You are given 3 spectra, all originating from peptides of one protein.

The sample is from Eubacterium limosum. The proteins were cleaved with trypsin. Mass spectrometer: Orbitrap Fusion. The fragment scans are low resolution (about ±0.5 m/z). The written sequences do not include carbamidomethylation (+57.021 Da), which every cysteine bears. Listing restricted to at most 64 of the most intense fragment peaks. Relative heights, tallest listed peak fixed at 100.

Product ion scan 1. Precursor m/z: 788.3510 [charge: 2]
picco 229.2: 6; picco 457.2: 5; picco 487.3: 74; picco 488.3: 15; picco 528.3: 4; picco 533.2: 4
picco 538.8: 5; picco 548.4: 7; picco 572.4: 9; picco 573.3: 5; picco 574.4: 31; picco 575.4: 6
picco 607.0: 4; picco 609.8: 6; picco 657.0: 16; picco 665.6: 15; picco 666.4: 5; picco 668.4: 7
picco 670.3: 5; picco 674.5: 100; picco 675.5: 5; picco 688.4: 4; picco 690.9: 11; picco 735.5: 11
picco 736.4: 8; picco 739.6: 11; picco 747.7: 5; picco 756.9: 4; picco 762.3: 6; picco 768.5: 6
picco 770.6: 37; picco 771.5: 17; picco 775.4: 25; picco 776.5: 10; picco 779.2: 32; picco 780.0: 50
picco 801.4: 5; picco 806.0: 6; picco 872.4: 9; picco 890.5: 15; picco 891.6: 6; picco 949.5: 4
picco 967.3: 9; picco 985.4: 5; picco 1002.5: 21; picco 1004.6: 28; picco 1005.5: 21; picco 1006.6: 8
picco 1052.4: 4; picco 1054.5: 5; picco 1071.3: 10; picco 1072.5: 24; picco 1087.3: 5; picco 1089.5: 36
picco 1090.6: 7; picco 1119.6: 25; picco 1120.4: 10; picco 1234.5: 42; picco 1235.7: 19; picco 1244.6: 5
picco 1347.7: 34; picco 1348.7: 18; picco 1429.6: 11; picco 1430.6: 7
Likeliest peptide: VELDDNDSNSPGWK - 0.99
Labelled peaks: {"y4": 487.3, "y5": 574.4, "y6": 688.4, "y7": 775.4, "y8": 890.5, "y9": 1004.6, "y10": 1119.6, "y11": 1234.5, "y12": 1347.7, "y12 2+": 674.5, "b2": 229.2, "b4": 457.2, "b5": 572.4, "b7": 801.4, "b9": 1002.5, "b10": 1089.5, "b13": 1429.6, "y6-H2O": 670.3, "y8-H2O": 872.4, "y12-H2O 2+": 665.6, "b6-H2O": 668.4, "b9-NH3": 985.4, "b10-NH3": 1072.5, "parent-H2O 2+": 779.2, "y4 isotope": 488.3, "y5 isotope": 575.4, "y7 isotope": 776.5, "y8 isotope": 891.6, "y9 isotope": 1005.5, "b10 isotope": 1090.6, "y10 isotope": 1120.4, "y11 isotope": 1235.7, "y12 isotope": 1348.7, "b13 isotope": 1430.6}

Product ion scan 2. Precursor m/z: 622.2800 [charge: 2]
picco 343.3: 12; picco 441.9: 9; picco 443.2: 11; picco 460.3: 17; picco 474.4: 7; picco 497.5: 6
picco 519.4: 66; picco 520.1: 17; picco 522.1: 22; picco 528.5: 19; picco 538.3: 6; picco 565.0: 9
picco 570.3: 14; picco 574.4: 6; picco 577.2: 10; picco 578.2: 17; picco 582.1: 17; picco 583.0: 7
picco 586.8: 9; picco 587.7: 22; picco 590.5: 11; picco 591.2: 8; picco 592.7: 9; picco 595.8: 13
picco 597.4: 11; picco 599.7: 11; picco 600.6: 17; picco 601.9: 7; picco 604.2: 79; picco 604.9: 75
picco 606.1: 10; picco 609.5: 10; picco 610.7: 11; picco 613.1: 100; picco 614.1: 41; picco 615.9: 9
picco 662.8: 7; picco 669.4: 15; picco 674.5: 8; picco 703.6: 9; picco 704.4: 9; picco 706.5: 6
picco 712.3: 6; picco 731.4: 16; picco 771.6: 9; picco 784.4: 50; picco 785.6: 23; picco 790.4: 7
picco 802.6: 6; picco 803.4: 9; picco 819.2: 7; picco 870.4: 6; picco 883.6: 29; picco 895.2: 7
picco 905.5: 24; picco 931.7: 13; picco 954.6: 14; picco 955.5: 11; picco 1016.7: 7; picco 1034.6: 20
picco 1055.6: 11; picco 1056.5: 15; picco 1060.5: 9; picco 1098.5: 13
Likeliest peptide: TSTAVDMDEFK - 0.99
Labelled peaks: {"y4": 538.3, "y5": 669.4, "y6": 784.4, "y7": 883.6, "y8": 954.6, "y9": 1055.6, "y9 2+": 528.5, "b5": 460.3, "b7": 706.5, "y9-H2O 2+": 519.4, "b4-H2O": 343.3, "b8-H2O": 803.4, "parent-H2O 2+": 613.1, "y6 isotope": 785.6, "y8 isotope": 955.5}

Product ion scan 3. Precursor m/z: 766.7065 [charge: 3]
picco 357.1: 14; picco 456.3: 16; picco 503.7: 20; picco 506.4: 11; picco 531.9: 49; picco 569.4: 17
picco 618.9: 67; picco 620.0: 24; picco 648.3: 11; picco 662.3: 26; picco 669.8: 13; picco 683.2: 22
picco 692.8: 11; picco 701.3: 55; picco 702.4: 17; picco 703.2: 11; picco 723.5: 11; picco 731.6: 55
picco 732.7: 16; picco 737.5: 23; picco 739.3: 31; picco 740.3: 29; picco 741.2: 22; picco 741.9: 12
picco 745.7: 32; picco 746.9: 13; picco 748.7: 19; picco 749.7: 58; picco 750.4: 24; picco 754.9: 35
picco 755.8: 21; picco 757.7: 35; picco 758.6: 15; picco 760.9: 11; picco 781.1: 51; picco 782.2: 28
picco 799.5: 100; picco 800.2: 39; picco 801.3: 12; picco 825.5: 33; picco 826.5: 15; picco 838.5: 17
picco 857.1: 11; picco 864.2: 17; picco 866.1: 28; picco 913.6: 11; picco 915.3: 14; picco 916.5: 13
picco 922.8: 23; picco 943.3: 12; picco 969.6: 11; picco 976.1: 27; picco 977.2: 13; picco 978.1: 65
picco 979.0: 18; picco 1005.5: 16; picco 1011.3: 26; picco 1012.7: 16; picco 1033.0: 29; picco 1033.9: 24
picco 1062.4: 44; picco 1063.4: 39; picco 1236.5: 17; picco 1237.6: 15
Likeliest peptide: EITPMEVDFPQWYTDVISK - 0.99
Labelled peaks: {"y6": 662.3, "y7": 825.5, "y8": 1011.3, "y8 2+": 506.4, "y10": 1236.5, "y10 2+": 618.9, "y11 2+": 692.8, "y12 2+": 749.7, "y13 2+": 799.5, "y14 2+": 864.2, "y16 2+": 978.1, "b6": 701.3, "b7": 800.2, "b8": 915.3, "b9": 1062.4, "b9 2+": 531.9, "b12 2+": 737.5, "b17 2+": 1033.0, "b6-H2O or y11-H2O 2+": 683.2, "parent-H2O 3+": 760.9, "b6 isotope": 702.4, "b7 isotope": 801.3, "y7 isotope": 826.5, "y10 isotope": 1237.6}

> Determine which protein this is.
Proline--tRNA ligase (proS, A0AAC9W351).

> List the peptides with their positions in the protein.
EITPMEVDFPQWYTDVISK (11-29), VELDDNDSNSPGWK (324-337), TSTAVDMDEFK (407-417).

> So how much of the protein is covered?
covered=44; length=483 residues; coverage=9%